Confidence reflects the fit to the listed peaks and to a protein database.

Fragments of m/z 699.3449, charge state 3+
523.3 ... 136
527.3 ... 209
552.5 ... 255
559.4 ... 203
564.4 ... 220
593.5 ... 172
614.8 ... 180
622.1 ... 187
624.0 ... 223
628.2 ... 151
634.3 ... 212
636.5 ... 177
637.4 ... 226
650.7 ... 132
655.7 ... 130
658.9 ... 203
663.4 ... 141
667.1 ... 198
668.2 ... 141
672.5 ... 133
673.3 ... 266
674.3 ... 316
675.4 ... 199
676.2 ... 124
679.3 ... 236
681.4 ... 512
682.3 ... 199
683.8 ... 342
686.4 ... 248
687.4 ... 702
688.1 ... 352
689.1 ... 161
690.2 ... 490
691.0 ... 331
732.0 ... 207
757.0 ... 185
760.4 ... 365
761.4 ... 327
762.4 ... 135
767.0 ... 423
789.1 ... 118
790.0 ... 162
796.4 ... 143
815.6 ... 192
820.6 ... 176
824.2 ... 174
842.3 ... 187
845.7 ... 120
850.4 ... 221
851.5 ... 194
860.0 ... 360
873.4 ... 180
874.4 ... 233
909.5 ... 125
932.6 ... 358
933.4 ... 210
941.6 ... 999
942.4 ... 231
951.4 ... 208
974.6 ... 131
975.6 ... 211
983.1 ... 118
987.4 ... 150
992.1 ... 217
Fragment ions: y_5 (634.3), y_7 +DT (850.4), y_8 +T (951.4), y_13 2+ (767.0), y_15 2+ +AD (860.0), y_16 2+ +Y (941.6), y_17 2+ +T (992.1), b_11 2+ (624.0), b_12 2+ +D (681.4), b_13 2+ +T (732.0), b_17 2+ (975.6)
Shortlist:
1) ITYADPENKLTDTDIC[Carbamidomethyl]VK	near certain
PTMs: carbamidomethylation on C16
Chemical formula: C90H146N22O33S
Calculated mass: 2095.0143 Da
Cleavages seen: 9 of 17
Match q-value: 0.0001
Species: Magallana gigas
Observed mass: 2095.013 Da

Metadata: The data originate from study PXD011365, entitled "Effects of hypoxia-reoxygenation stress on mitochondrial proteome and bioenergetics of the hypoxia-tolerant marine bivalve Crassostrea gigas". The specimen is from Magallana gigas. Proteolysis: trypsin. The fragment scans are low resolution (about ±0.5 m/z).